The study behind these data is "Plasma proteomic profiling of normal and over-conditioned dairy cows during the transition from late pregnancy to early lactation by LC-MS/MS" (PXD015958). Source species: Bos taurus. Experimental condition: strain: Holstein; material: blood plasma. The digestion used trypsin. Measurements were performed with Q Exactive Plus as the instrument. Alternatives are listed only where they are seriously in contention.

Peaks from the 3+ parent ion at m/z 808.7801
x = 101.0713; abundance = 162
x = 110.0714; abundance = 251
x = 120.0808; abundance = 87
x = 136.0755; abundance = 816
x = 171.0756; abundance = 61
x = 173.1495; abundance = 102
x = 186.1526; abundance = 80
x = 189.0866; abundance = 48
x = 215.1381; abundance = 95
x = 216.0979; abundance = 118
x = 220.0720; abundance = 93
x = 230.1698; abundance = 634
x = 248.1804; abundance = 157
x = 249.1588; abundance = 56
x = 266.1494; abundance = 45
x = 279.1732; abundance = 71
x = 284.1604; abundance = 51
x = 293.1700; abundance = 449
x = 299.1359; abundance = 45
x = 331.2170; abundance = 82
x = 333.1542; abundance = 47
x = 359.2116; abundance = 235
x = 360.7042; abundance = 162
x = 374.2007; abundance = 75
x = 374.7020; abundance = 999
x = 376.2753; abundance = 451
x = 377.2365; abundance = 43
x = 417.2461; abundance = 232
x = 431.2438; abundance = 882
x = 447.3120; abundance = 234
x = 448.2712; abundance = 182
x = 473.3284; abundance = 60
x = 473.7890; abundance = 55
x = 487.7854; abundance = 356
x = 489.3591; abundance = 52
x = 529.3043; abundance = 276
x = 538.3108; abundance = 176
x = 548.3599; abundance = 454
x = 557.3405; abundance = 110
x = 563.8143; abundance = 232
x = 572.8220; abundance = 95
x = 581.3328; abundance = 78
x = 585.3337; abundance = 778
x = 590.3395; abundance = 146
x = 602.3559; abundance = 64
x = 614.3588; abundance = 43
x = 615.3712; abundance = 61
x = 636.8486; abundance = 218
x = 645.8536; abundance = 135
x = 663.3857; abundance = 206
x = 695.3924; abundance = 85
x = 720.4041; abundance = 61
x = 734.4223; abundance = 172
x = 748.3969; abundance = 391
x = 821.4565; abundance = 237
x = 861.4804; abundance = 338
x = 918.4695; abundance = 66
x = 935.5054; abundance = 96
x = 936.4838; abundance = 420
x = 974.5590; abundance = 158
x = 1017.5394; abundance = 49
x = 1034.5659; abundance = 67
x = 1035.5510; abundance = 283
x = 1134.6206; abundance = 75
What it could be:
1. (tmt)-FAHYIITSQVVN(deam)SADTAK(tmt) 98%
Mods: a TMT 6/10/11-plex tag on the N-terminus, deamidation on N12 and a TMT 6/10/11-plex tag on K18; Elemental formula: C104[13C]8H176N24[15N]2O33; Theoretical neutral mass: 2423.3102 Da; Mass error: +3.4 ppm; Explained intensity: 81%; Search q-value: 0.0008; Order not fixed by the main ion series: S8-Q9
Peak assignments:
x = 101.0713; abundance = 162; ion = Imm-Q
x = 110.0714; abundance = 251; ion = Imm-H
x = 120.0808; abundance = 87; ion = Imm-F
x = 136.0755; abundance = 816; ion = Imm-Y
x = 171.0756; abundance = 61; ion = int(TS-H2O)
x = 173.1495; abundance = 102; ion = none
x = 186.1526; abundance = 80; ion = none
x = 189.0866; abundance = 48; ion = int(TS)
x = 215.1381; abundance = 95; ion = int(IT)
x = 216.0979; abundance = 118; ion = int(SQ)
x = 220.0720; abundance = 93; ion = none
x = 230.1698; abundance = 634; ion = whole tag
x = 248.1804; abundance = 157; ion = none
x = 249.1588; abundance = 56; ion = none
x = 266.1494; abundance = 45; ion = none
x = 279.1732; abundance = 71; ion = none
x = 284.1604; abundance = 51; ion = none
x = 293.1700; abundance = 449; ion = b3^2+
x = 299.1359; abundance = 45; ion = none
x = 331.2170; abundance = 82; ion = none
x = 333.1542; abundance = 47; ion = none
x = 359.2116; abundance = 235; ion = none
x = 360.7042; abundance = 162; ion = none
x = 374.2007; abundance = 75; ion = none
x = 374.7020; abundance = 999; ion = b4^2+
x = 376.2753; abundance = 451; ion = y1
x = 377.2365; abundance = 43; ion = b1
x = 417.2461; abundance = 232; ion = none
x = 431.2438; abundance = 882; ion = b5^2+
x = 447.3120; abundance = 234; ion = y2
x = 448.2712; abundance = 182; ion = b2
x = 473.3284; abundance = 60; ion = none
x = 473.7890; abundance = 55; ion = none
x = 487.7854; abundance = 356; ion = b6^2+
x = 489.3591; abundance = 52; ion = none
x = 529.3043; abundance = 276; ion = b7-H2O^2+
x = 538.3108; abundance = 176; ion = b7^2+
x = 548.3599; abundance = 454; ion = y3
x = 557.3405; abundance = 110; ion = a3
x = 563.8143; abundance = 232; ion = none
x = 572.8220; abundance = 95; ion = b8-H2O^2+
x = 581.3328; abundance = 78; ion = none
x = 585.3337; abundance = 778; ion = b3
x = 590.3395; abundance = 146; ion = none
x = 602.3559; abundance = 64; ion = none
x = 614.3588; abundance = 43; ion = none
x = 615.3712; abundance = 61; ion = none
x = 636.8486; abundance = 218; ion = b9-H2O^2+
x = 645.8536; abundance = 135; ion = b9^2+
x = 663.3857; abundance = 206; ion = y4
x = 695.3924; abundance = 85; ion = b10^2+
x = 720.4041; abundance = 61; ion = a4
x = 734.4223; abundance = 172; ion = y5
x = 748.3969; abundance = 391; ion = b4
x = 821.4565; abundance = 237; ion = y6
x = 861.4804; abundance = 338; ion = b5
x = 918.4695; abundance = 66; ion = y7-H2O
x = 935.5054; abundance = 96; ion = none
x = 936.4838; abundance = 420; ion = y7
x = 974.5590; abundance = 158; ion = b6
x = 1017.5394; abundance = 49; ion = y8-H2O
x = 1034.5659; abundance = 67; ion = none
x = 1035.5510; abundance = 283; ion = y8
x = 1134.6206; abundance = 75; ion = y9